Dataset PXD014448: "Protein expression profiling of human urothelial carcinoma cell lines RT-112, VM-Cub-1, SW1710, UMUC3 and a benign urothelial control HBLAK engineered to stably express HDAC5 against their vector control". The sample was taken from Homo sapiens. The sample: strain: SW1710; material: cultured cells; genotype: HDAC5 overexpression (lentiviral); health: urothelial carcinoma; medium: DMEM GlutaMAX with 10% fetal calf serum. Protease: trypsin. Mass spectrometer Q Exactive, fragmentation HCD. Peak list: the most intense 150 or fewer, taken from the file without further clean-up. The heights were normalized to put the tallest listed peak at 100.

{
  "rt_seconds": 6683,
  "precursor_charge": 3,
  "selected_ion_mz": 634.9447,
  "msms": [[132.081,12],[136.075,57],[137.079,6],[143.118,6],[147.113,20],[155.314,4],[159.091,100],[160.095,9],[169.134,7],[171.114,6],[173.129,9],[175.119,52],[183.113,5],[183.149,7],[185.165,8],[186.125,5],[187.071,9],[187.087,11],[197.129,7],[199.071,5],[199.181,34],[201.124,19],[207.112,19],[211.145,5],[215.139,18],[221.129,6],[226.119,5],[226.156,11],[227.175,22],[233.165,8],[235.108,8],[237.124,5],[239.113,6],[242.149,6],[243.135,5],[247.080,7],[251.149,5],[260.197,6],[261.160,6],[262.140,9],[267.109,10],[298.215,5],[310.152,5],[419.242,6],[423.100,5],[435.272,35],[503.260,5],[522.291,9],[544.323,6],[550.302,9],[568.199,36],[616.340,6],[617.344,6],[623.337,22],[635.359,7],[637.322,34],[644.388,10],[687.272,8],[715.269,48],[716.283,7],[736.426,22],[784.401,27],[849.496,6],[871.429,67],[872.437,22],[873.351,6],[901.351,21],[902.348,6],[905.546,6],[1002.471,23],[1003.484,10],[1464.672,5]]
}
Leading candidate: HEDGEFWMSFSDFLR (99%)
Mods: none | Molecular formula: C87H115N21O26S | Calculated monoisotopic mass: 1901.8043 Da | Cleavages seen: 11 of 14 | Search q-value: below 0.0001 | Source protein: Calpain-2 catalytic subunit (CAPN2, P17655) | Position in protein: 319-333 | Observed mass: 1901.812 Da
Peak annotations: 159.091: W immonium, 871.429: y7, 175.119: y1, 715.269: b6, 568.199: b5, 435.272: y3, 637.322: y5, 784.401: y6, 1002.471: y8, 872.437: y7 13C, 901.351: b7, 207.112: int SF-CO, 267.109: b2, 160.095: W immonium 13C, 550.302: y4, 187.071: int GE, 233.165: int FL-CO, 687.272: a6, 235.108: int SF, 873.351: a7, 261.160: int FL, 902.348: b7 13C, 239.113: a2, 1464.672: y11